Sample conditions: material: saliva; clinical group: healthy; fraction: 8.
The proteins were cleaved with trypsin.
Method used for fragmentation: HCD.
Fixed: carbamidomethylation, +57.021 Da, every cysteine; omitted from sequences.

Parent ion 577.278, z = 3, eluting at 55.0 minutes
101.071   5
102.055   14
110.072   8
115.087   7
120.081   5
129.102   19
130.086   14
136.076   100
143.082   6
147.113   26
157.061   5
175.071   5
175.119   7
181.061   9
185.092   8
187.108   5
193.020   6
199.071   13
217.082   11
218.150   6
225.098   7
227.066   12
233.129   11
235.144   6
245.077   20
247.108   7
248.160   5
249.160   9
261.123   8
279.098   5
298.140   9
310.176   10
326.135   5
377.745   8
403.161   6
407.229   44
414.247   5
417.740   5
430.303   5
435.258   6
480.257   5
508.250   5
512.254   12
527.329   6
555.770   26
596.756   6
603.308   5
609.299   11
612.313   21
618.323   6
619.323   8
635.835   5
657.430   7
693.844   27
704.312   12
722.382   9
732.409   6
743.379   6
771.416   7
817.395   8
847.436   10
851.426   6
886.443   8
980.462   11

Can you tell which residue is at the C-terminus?
That is lysine (K).

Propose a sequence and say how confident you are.
#1 EDVYLSHDHNIPYK: 0.99

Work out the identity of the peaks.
{"a1": 102.06, "immonium H": 110.07, "y1-H2O": 129.10, "y1-NH3": 130.09, "immonium Y": 136.08, "y1": 147.11, "a2": 217.08, "SH internal": 225.10, "b2-H2O": 227.07, "PY-CO internal": 233.13, "b2": 245.08, "PY internal": 261.12, "y2": 310.18, "b3-H2O": 326.14, "y3": 407.23, "y8 2+": 512.25, "y9 2+": 555.77, "b10-H2O 2+": 596.76, "y10-H2O 2+": 603.31, "y10 2+": 612.31, "y11 2+": 693.84, "y12 2+": 743.38, "y6": 771.42, "y7": 886.44}

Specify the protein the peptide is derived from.
Protein-tyrosine kinase 6 (PTK6, Q13882), residues 339 to 352.

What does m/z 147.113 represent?
Identity of m/z 147.113: y1 - the last residue (K), charge 1+.

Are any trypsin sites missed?
Zero.